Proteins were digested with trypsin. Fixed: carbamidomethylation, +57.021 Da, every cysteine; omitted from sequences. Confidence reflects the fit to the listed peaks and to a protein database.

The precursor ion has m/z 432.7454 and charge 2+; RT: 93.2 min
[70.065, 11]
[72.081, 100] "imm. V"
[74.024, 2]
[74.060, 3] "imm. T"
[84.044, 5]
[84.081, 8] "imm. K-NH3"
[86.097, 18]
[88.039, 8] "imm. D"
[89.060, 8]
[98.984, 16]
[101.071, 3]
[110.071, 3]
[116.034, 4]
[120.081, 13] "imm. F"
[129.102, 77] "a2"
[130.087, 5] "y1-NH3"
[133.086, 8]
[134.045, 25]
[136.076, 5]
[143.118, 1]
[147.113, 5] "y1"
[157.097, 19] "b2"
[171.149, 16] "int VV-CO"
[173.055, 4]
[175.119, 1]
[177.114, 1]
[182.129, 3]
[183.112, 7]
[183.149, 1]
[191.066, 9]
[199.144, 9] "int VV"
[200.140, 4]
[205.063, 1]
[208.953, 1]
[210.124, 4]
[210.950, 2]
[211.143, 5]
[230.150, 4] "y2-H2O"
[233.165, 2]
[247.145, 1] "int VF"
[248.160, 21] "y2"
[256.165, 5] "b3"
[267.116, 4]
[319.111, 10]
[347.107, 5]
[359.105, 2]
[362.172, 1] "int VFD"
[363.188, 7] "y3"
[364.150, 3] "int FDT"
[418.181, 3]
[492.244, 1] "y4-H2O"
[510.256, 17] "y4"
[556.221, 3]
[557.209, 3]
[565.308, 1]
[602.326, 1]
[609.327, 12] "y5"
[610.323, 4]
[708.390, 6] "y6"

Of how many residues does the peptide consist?
The peptide has 8 residues.

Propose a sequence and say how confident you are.
GVVVFDTK
Confidence in the match: 99%

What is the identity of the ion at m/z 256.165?
m/z 256.165, ion b3, the first 3 residues (GVV), charge 1+.

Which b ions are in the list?
b2 and b3.

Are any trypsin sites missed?
No missed sites.

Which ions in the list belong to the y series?
y1, y2, y3, y4, y5 and y6.